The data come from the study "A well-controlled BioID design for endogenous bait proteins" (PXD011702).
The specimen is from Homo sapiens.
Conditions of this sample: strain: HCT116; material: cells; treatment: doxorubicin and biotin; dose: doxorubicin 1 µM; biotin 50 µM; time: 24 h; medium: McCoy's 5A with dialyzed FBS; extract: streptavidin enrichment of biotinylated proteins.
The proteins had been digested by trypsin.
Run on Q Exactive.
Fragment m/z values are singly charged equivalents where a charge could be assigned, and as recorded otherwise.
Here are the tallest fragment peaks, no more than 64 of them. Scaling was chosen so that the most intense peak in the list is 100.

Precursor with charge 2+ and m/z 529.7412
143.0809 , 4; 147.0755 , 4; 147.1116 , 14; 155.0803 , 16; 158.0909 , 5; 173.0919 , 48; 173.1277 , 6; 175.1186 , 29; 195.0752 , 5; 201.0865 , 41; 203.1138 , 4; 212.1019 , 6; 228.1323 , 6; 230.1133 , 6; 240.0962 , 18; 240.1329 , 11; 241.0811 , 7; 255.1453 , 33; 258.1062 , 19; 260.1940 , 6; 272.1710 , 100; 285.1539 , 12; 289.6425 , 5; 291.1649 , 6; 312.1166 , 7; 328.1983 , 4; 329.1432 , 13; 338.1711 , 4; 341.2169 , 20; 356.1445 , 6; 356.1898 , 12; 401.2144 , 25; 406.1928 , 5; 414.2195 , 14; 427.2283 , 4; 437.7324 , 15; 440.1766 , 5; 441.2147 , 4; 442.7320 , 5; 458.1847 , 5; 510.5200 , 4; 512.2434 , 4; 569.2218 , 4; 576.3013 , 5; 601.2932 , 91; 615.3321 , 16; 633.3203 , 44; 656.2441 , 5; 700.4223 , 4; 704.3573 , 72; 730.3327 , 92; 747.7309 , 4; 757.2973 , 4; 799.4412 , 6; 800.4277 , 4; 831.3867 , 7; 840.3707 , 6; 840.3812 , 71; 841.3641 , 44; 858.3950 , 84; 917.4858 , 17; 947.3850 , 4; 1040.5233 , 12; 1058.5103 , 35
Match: AEQEAEEPR 0.99
Formula: C42H67N13O19; Monoisotopic mass: 1057.4676 Da; Intensity explained: 62%; Bond coverage: 6 of 8; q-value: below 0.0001; Protein: SH2 domain-containing protein 4A (SH2D4A, Q9H788); Neutral mass: 1057.468 Da; Stretches of unproven order: A1-E2, A5-E6
Matched peaks: {"272.17": "y2", "730.33": "y6", "601.29": "y5", "858.40": "y7", "840.38": "y7-H2O", "173.09": "a2", "841.36": "y7-NH3", "201.09": "b2", "255.15": "y2-NH3", "175.12": "y1", "401.21": "y3", "258.11": "internal-EQ", "240.10": "internal-EQ-H2O", "329.14": "b3", "312.12": "b3-NH3", "230.11": "internal-EQ-CO", "356.14": "internal-EEP", "440.18": "b4-H2O", "158.09": "y1-NH3", "458.18": "b4", "512.24": "y4-H2O"}